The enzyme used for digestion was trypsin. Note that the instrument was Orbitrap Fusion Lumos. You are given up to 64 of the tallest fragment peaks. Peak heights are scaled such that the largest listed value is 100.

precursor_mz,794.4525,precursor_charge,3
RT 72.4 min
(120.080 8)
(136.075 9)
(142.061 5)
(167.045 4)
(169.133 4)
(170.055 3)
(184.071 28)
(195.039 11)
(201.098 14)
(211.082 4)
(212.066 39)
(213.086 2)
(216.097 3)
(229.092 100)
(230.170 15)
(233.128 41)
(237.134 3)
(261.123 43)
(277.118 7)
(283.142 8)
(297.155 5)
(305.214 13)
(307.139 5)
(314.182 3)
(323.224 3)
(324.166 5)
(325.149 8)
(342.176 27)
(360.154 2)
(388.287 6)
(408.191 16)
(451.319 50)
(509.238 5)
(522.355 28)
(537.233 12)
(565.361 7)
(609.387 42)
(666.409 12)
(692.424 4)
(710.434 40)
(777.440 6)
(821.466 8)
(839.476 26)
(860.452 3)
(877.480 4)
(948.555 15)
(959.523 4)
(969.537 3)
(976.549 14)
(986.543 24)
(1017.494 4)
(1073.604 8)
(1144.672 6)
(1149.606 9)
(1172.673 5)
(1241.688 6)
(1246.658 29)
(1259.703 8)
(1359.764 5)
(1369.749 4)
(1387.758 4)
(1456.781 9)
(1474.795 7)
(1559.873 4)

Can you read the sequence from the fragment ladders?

The precursor has m/z 794.4525 and charge 3+, which gives a neutral mass of 2380.336 Da.

The y series goes from the C-terminus, and its starting value is water plus a proton (19.018):
y1 451.319: +432.301 = K(+304.21)
y2 565.361: +114.042 = N
y3 666.409: +101.048 = T
Spacing between the final y ion and MH+: 1714.93 = a gap (residues unknown)

The b series goes from the N-terminus, and its starting value is a proton (1.007):
b 877.480: +876.473 = a gap (residues unknown)
b 976.549: +99.069 = V
b 1073.604: +97.055 = P
b 1172.673: +99.069 = V
b 1259.703: +87.030 = S
b 1387.758: +128.055 = Q
b 1474.795: +87.037 = S

From b 1474.795, y 666.409 and the neutral mass: 241.15 = a gap, perhaps L/I + Q

These steps get as far as [876.473 Da]VPVSQS[241.15 Da]TNK(+304.21), leaving the gaps open.

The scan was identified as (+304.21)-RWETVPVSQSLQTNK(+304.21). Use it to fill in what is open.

(+304.21)-RWET accounts for the 876.473 gap (calc. 876.478).
LQ accounts for the 241.15 gap (calc. 241.143).
Calculated mass 2380.336 Da; observed 2380.336 Da.

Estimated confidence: 99%
Peak labels: 451.319: y1 | 948.555: a5 | 976.549: b5 | 305.214: intact tag | 666.409: y3 | 1456.781: b10-18 | 1073.604: b6 | 1259.703: b8 | 565.361: y2 | 1474.795: b10 | 1144.672: a7 | 1241.688: b8-18 | 777.440: y4-17 | 1172.673: b7 | 1359.764: a9 | 1387.758: b9 | 959.523: b5-17 | 1369.749: b9-18 | 877.480: b4 | 860.452: b4-17